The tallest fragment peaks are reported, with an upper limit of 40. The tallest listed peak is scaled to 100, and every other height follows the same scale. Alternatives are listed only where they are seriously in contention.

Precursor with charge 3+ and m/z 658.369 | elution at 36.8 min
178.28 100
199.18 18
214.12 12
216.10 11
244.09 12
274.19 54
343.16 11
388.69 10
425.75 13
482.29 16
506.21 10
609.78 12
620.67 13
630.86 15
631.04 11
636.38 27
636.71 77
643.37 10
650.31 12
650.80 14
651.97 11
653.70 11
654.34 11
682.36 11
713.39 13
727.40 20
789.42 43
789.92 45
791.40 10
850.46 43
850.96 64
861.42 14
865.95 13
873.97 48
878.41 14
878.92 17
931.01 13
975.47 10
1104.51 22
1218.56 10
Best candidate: LLGELQALREHPAVGDVR
Confidence: tentative, 60%
Observed mass: 1972.085 Da
Matched peaks: 199.18: a2 | 274.19: y2 | 343.16: internal AVGD | 620.67: y17 3+ | 630.86: b11 2+ | 636.38: b6-H2O | 713.39: y7 | 850.46: y8 | 873.97: y16 2+

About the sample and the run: Organism of origin: Bacillus subtilis subsp. subtilis str. 168. Conditions of this sample: strain: 168; material: cells, soluble proteome; treatment: in-cell crosslinking with DSSO; extract: crosslinked peptides enriched by cation exchange and size exclusion chromatography. Enzyme used for proteolysis: trypsin. The instrument used was Orbitrap Fusion Lumos.